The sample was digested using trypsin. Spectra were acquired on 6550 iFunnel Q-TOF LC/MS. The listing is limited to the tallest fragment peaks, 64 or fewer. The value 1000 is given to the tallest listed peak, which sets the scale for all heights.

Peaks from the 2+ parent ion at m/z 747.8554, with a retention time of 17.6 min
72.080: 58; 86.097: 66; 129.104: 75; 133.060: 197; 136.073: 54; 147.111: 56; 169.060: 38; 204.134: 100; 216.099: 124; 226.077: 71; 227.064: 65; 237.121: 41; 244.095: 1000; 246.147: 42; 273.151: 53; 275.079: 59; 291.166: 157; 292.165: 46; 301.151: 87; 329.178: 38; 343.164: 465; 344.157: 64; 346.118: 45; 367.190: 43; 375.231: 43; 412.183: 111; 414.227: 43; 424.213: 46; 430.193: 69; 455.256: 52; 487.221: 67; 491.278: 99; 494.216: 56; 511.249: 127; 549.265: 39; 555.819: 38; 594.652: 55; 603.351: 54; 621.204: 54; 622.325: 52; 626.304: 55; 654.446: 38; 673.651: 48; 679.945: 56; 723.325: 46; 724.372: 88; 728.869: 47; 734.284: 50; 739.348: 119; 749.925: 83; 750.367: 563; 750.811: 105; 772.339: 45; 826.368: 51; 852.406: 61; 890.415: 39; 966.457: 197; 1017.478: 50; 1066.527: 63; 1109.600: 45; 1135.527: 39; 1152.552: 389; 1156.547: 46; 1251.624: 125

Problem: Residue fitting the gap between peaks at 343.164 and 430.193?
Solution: Gap of 87.029 observed, consistent with residue mass 87.032 for serine (S).

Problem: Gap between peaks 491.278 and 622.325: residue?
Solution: Peak-to-peak difference 131.047; matches methionine (M), residue mass 131.040.

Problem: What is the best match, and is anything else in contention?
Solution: DQVSVNETMSISGK
Conf.: confident
Not ruled out: none

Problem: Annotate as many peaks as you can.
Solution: 147.111 y1 | 204.134 y2 | 291.166 y3 | 491.278 y5 | 622.325 y6 | 852.406 y8 | 966.457 y9 | 1152.552 y11 | 1251.624 y12 | 626.304 y12^2 | 244.095 b2 | 343.164 b3 | 430.193 b4 | 772.339 b7 | 273.151 y3-18 | 1135.527 y11-17 | 227.064 b2-17 | 412.183 b4-18 | 511.249 b5-18 | 216.099 a2 | 739.348 p-17^2 | 301.151 int. SVN | 72.080 Imm-V | 86.097 Imm-L/I

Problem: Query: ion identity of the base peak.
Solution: The peak at m/z 244.095 is the ion b2, which here means the first 2 residues (DQ), charge 1+.